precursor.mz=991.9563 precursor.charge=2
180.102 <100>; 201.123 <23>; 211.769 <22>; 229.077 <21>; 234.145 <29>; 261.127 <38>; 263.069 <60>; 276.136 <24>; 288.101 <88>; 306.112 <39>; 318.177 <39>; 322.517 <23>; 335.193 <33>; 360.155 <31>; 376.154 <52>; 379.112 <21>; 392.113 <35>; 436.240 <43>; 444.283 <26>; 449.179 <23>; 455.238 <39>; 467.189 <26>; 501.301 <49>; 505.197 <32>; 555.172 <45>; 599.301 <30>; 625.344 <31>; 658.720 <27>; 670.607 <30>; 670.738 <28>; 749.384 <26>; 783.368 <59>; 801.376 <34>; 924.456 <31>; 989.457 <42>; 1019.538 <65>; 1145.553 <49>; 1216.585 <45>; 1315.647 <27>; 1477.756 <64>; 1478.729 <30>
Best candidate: IM[Oxidation]DEYVAGVSTW[Oxidation]YTTSK
Reliability: 90%
Formula: C88H131N19O31S
Theoretical neutral mass: 1981.8979 Da
Explained intensity: 39%
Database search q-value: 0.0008
Protein: Adenylylsulfate reductase, alpha subunit (apsA, Q8KE27)
Location: 541-557
Measured neutral mass: 1981.898 Da
Stretches of unproven order: I1-M2, G8-V9, S10-T11, S16-K17
Labelled peaks:
y2 234.145
b2 261.127
y3 335.193
b3 376.154
int(M[Oxidation]DE) 392.113
y4 436.240
b4 505.197
int(M[Oxidation]DEY) 555.172
y5 599.301
y6-H2O 783.368
y6 801.376
y8 989.457
y10 1145.553
y11 1216.585
y12 1315.647
y13 1478.729

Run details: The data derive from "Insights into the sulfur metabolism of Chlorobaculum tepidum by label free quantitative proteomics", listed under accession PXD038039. organism=Chlorobaculum tepidum TLS. The sample: material: whole cell lysate; time: 20 hours post incubation. The proteins had been digested by trypsin. The fragmentation method was HCD.